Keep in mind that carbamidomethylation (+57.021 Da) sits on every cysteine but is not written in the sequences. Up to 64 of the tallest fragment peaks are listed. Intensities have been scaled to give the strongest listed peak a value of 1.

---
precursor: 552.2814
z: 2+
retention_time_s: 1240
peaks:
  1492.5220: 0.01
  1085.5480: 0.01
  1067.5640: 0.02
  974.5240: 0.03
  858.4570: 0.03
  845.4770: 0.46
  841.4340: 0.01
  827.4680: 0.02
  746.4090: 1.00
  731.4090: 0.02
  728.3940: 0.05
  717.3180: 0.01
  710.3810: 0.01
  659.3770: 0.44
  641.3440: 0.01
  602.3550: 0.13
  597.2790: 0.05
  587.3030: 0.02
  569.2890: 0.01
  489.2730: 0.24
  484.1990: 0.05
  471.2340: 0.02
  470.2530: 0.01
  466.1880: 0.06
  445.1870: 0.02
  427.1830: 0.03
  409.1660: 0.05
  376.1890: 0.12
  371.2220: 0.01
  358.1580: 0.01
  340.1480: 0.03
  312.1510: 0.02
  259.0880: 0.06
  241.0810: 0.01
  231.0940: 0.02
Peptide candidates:
1) EEVSGLLSNR, probability 0.99
Formula: C45H78N14O18; Precursor error: -12.3 ppm; Bonds covered: 7 of 9; Species: Periconia digitata
Peak labels: a2 (231.0940), b2-H2O (241.0810), b2 (259.0880), b3-H2O (340.1480), b3 (358.1580), y3 (376.1890), b4-H2O (427.1830), b4 (445.1870), b5-H2O (484.1990), y4 (489.2730), b6-H2O (597.2790), y5 (602.3550), y6 (659.3770), y7-H2O (728.3940), y7 (746.4090), y8-H2O (827.4680), y8 (845.4770), y9 (974.5240)

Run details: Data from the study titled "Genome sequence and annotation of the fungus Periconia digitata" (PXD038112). In terms of species, the sample is from Periconia digitata. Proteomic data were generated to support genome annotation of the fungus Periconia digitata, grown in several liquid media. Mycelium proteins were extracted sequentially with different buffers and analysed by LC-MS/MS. Sample details: strain: Y3 (CNCM I-4278); material: mycelium. The proteins underwent trypsin digestion. The peptides were measured on timsTOF Pro.